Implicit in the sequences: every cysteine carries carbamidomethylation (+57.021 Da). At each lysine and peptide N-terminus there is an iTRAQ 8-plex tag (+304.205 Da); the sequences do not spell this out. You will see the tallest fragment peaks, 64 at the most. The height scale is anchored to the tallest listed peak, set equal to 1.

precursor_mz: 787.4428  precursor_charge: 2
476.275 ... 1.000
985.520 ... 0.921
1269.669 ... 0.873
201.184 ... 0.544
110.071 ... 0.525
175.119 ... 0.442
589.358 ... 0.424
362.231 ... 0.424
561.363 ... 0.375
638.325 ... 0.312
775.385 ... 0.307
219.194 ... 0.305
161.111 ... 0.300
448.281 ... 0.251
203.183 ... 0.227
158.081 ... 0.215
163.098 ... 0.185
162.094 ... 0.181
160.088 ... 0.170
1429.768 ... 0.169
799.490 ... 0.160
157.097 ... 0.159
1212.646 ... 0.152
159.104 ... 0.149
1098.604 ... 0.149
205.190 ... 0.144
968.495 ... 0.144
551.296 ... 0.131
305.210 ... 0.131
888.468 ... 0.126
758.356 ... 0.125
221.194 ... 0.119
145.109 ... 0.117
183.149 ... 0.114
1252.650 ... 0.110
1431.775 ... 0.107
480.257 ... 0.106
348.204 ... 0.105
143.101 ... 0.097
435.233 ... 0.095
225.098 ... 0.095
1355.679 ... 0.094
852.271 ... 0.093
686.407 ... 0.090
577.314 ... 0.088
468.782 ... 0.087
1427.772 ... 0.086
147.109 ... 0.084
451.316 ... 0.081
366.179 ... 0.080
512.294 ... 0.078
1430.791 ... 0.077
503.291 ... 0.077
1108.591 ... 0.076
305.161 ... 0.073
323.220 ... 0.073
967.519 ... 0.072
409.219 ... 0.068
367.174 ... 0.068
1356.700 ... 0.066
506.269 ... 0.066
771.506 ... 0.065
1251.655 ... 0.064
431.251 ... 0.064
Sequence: GNLPLHSAASFR
Confidence: 99%
Alternative assignments: none close
Elemental formula: C63[13C]7H112N21[15N]O19
Precursor error: +2.0 ppm
Cleavages seen: 10 of 11
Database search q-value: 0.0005
From protein: AAA+ ATPase domain-containing protein (PHATRDRAFT_42434, B7FR99)
Location: 59-70
Protein's organism: Phaeodactylum tricornutum
Observed mass: 1572.871 Da
Residues the ladder does not order: S10-F11
Assigned peaks:
- imm. H, 110.071
- y1, 175.119
- internal HS, 225.098
- y2-NH3, 305.161
- whole tag, 305.210
- internal PLH, 348.204
- b1, 362.231
- internal HSAA, 367.174
- y3, 409.219
- internal PLHS, 435.233
- a2, 448.281
- b6++, 468.782
- b2, 476.275
- y4, 480.257
- b7-H2O++, 503.291
- internal PLHSA, 506.269
- b7++, 512.294
- y5, 551.296
- a3, 561.363
- b3, 589.358
- y6, 638.325
- b4, 686.407
- y7-NH3, 758.356
- a5, 771.506
- y7, 775.385
- b5, 799.490
- y8, 888.468
- y9-H2O, 967.519
- y9-NH3, 968.495
- y9, 985.520
- y10, 1098.604
- y11, 1212.646

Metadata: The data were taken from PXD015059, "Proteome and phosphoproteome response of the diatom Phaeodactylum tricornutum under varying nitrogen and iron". Sampled organism(s): Phaeodactylum tricornutum. Conditions of this sample: material: cells. Proteolysis was carried out with trypsin. Data acquired on LTQ Orbitrap Velos.